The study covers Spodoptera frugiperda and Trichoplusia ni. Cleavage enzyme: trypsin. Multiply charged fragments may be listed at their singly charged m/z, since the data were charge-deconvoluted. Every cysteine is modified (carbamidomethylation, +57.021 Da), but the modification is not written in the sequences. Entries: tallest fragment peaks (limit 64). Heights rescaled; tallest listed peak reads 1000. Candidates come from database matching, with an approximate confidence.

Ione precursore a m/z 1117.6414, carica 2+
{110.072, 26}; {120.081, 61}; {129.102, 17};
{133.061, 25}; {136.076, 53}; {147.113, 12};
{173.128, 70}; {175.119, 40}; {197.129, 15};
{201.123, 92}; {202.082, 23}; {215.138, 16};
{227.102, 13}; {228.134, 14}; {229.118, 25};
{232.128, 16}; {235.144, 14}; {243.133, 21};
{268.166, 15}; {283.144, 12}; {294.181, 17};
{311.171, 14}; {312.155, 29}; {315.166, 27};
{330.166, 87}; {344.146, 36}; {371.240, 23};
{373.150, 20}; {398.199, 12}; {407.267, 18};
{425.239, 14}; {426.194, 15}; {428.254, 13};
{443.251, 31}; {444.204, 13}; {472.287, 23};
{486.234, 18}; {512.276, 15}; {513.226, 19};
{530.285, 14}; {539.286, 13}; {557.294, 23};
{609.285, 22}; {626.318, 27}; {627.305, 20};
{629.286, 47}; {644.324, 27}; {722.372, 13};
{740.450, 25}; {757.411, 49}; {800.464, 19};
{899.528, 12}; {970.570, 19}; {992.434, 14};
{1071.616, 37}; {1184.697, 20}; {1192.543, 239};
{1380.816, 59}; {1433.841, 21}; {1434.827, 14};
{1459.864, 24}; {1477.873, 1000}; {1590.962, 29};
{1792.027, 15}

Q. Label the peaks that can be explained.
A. a2 (173.128) | y1 (175.119) | PV internal (197.129) | b2 (201.123) | SN internal (202.082) | LT internal (215.138) | NI internal (228.134) | VE internal (229.118) | EL internal (243.133) | PPV internal (294.181) | b3-H2O (312.155) | LSN internal (315.166) | b3 (330.166) | y3 (371.240) | IPPV internal (407.267) | b4-H2O (425.239) | LSNI internal (428.254) | b4 (443.251) | y4 (472.287) | b5-H2O (512.276) | b5 (530.285) | b6-H2O (626.318) | b6-NH3 (627.305) | b6 (644.324) | b7 (757.411) | y7 (800.464) | y8 (899.528) | y9 (970.570) | y10 (1071.616) | y11 (1184.697) | y13 (1380.816) | b14 (1434.827) | y14-H2O (1459.864) | y14 (1477.873) | y15 (1590.962) | y17 (1792.027)

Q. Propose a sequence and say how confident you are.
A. TVELSNIPPVLTAVQTVTPVR
ID confidence: 99%
Alternative assignments: none

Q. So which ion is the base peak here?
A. The ion y14 gives the peak at m/z 1477.873; it corresponds to the last 14 residues (PPVLTAVQTVTPVR), charge 1+.

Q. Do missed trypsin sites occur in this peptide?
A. None present.